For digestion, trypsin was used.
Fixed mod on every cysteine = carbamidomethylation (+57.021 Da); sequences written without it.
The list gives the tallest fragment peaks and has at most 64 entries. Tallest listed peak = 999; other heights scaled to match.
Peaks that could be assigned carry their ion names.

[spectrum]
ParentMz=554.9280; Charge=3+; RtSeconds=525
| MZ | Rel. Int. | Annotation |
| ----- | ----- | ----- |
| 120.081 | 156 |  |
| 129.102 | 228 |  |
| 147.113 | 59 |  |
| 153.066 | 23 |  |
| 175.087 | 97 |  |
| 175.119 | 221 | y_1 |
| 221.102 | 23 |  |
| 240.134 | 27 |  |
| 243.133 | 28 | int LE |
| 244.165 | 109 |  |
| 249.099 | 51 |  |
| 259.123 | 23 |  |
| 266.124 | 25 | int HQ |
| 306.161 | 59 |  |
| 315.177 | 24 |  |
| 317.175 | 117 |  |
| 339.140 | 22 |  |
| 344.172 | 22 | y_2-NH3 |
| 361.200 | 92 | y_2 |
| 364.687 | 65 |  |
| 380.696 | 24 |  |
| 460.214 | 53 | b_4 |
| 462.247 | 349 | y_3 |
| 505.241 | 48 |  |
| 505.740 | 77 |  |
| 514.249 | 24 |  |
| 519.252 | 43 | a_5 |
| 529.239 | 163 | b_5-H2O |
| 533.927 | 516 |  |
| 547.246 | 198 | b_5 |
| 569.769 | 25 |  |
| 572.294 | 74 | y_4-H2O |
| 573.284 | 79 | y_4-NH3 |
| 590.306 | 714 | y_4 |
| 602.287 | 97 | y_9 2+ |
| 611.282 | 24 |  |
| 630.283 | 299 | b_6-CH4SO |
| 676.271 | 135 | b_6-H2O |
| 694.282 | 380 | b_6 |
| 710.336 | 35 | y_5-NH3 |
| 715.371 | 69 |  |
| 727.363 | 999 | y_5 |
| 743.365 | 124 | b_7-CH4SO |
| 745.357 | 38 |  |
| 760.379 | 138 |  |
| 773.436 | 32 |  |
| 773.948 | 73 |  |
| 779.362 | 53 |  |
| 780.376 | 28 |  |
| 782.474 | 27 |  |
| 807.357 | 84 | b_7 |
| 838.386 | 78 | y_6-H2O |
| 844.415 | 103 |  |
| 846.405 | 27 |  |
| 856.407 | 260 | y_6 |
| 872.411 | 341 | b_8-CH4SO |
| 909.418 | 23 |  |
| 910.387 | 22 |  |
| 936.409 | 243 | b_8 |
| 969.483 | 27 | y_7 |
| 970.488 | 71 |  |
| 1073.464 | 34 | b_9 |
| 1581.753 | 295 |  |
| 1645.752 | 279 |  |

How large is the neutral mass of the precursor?
1661.762 Da, from (m/z − 1.00728) × 3.

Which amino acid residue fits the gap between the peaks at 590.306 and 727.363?
Spacing 137.057 -> histidine (H), residue mass 137.059.

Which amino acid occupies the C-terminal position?
Arginine (R).

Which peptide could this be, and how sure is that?
RSESSM(ox)LEHQTWR (firm)

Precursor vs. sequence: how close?
Calculated m/z 554.9266 implies an error of +2.5 ppm.